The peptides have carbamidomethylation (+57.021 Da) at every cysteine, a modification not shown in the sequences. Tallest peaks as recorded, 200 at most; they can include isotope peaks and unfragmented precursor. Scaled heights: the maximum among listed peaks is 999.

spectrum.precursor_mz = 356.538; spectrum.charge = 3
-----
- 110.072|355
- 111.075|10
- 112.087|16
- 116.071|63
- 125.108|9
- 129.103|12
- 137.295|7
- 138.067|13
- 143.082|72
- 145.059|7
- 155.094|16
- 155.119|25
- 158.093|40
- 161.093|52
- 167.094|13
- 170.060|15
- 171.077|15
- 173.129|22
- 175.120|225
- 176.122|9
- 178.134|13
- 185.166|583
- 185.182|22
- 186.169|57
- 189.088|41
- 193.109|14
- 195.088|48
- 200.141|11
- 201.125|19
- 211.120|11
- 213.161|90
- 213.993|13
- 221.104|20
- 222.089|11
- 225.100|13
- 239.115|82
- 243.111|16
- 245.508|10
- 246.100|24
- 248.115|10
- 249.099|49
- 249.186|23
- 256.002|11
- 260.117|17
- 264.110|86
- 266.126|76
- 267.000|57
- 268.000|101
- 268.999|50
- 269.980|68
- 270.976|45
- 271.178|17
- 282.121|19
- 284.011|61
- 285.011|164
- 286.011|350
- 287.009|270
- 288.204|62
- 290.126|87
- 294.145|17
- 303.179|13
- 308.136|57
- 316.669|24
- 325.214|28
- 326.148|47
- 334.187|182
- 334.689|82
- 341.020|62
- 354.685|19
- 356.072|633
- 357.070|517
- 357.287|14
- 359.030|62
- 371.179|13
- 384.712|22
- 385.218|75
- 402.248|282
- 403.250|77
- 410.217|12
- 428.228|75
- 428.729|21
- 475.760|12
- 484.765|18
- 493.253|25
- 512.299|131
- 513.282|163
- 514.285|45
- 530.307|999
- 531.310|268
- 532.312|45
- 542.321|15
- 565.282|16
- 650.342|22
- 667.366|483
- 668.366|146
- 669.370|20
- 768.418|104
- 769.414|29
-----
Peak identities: 110.072 imm. H | 111.075 imm. H iso1 | 112.087 imm. R-NH3 | 158.093 y1-NH3 | 161.093 internal ST-CO | 171.077 internal ST-H2O | 173.129 internal LS-CO | 175.120 y1 | 176.122 y1 iso1 | 185.166 a2 | 186.169 a2 iso1 | 189.088 internal ST | 201.125 internal LS | 211.120 internal TH-CO | 213.161 b2 | 221.104 internal TH-H2O | 239.115 internal TH | 243.111 internal QN | 266.126 internal HQ | 271.178 y2-NH3 | 288.204 y2 | 308.136 internal STH-H2O | 326.148 internal STH | 334.187 y5²⁺ | 334.689 y5²⁺ iso1 | 384.712 y6²⁺ | 385.218 y3-NH3 | 402.248 y3 | 403.250 y3 iso1 | 428.228 y7²⁺ | 428.729 y7²⁺ iso1 | 475.760 y8-H2O²⁺ | 484.765 y8²⁺ | 493.253 internal HQNI | 512.299 y4-H2O | 513.282 y4-NH3 | 514.285 y4-NH3 iso1 | 530.307 y4 | 531.310 y4 iso1 | 532.312 y4 iso2 | 650.342 y5-NH3 | 667.366 y5 | 668.366 y5 iso1 | 669.370 y5 iso2 | 768.418 y6
Sequence: VLSTHQNIR (firm)
PTMs: none | Elemental formula: C45H78N16O14 | Theoretical neutral mass: 1066.5883 Da | Protein match: Malonate--CoA ligase ACSF3, mitochondrial (ACSF3, Q4G176) | Protein positions: 212-220 | Species: Homo sapiens | Residues whose order the peaks leave open: none

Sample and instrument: Biological source: Homo sapiens. Peptides were fragmented with HCD.